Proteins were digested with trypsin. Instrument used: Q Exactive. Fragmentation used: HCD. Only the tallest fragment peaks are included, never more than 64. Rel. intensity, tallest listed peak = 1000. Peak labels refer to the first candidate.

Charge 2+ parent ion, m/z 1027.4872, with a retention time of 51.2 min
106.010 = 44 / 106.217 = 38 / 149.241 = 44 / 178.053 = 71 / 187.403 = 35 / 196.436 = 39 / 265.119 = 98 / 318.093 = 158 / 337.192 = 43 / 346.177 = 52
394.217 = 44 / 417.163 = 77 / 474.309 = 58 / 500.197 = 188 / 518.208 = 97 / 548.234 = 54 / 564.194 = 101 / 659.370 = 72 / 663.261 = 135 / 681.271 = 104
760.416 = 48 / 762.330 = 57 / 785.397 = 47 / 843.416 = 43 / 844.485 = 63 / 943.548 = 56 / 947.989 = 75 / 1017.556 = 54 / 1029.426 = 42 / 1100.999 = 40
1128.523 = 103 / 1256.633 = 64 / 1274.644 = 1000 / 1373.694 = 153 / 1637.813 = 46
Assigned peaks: y12 at 1274.644; b5-H2O at 500.197; b3 at 318.093; y13 at 1373.694; b6-H2O at 663.261; b6 at 681.271; int. TY at 265.119; b5 at 518.208; b4 at 417.163; y6 at 659.370; y12-H2O at 1256.633; b7-H2O at 762.330; y10 at 1017.556; y7 at 760.416; y15 at 1637.813
Candidate: DSDVTYVPC[+57.0215]SGLTGENLVK (0.90)
Mods: carbamidomethylation on C9 | Formula: C87H140N22O33S | Calculated monoisotopic mass: 2052.9674 Da | Mass error: -3.7 ppm | Explained intensity: 68% | Bond coverage: 8 of 18 | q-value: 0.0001